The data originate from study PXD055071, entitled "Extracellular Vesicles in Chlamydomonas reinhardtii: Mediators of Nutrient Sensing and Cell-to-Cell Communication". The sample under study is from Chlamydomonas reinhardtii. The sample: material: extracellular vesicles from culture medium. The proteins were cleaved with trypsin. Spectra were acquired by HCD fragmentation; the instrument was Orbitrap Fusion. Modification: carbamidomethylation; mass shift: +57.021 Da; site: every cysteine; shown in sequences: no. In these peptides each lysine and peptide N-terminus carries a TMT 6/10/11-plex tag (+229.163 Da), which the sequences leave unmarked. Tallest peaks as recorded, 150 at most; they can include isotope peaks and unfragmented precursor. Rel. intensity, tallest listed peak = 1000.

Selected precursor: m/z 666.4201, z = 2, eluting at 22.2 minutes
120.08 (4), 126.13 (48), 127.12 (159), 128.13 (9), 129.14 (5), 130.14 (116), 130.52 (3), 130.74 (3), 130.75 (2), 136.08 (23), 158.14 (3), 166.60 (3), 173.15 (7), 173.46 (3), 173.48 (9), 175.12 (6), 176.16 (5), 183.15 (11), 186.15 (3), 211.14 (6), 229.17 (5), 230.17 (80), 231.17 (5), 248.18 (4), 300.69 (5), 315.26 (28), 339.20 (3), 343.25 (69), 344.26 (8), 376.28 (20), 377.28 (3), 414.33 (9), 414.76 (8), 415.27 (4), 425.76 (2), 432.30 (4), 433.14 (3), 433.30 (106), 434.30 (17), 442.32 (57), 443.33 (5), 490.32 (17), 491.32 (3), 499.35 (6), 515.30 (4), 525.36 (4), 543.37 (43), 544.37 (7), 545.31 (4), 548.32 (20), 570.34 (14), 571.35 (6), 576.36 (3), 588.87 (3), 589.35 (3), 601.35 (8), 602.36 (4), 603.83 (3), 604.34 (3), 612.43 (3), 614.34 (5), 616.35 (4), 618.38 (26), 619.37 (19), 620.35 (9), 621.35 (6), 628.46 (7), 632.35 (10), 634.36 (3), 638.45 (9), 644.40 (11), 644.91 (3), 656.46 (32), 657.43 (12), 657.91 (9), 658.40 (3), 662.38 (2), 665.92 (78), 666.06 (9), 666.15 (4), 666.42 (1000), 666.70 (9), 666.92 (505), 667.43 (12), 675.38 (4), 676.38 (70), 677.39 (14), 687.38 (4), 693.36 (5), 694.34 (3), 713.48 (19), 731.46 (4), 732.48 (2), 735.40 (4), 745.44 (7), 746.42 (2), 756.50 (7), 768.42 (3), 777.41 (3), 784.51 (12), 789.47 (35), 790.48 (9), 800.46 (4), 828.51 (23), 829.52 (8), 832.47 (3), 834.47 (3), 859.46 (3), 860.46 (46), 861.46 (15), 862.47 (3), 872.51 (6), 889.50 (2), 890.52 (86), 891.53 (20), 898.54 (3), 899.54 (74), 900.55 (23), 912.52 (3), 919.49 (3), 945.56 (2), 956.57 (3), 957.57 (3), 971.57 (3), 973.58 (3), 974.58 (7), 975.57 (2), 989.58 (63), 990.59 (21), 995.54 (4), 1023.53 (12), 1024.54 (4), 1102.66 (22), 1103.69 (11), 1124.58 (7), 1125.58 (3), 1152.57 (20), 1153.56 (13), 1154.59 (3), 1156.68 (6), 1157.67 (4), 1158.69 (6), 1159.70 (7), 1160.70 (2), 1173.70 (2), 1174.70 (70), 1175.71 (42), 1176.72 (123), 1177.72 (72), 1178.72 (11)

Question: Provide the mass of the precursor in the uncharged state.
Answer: 1330.826 Da [(m/z − 1.00728) × 2].

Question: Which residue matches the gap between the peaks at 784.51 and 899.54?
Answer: A gap of 115.03 fits aspartate (D), residue mass 115.03.

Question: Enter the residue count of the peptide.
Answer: 9 amino acid residues.

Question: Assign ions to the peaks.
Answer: 126.13: reporter ion | 127.12: reporter ion | 128.13: reporter ion | 129.14: reporter ion | 130.14: reporter ion | 230.17: whole tag | 231.17: whole tag isotope | 315.26: a1+ | 343.25: b1+ | 344.26: b1+ isotope | 376.28: y1+ | 377.28: y1+ isotope | 414.33: a2+ | 433.30: y2+ | 434.30: y2+ isotope | 442.32: b2+ | 443.33: b2+ isotope | 525.36: b3-H2O+ | 543.37: b3+ | 544.37: b3+ isotope | 548.32: y3+ | 601.35: y4-H2O+ | 602.36: y4-H2O+ isotope | 619.37: y4+ | 656.46: b4+ | 657.91: parent-NH3++ | 666.42: parent++ | 666.92: parent++ isotope | 667.43: parent++ 2nd isotope | 676.38: y5+ | 677.39: y5+ isotope | 713.48: b5+ | 784.51: b6+ | 789.47: y6+ | 872.51: y7-H2O+ | 890.52: y7+ | 891.53: y7+ isotope | 899.54: b7+ | 900.55: b7+ isotope | 956.57: b8+ | 957.57: b8+ isotope | 971.57: y8-H2O+ | 989.58: y8+ | 990.59: y8+ isotope

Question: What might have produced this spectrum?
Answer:
  LVTLGADGK: 99%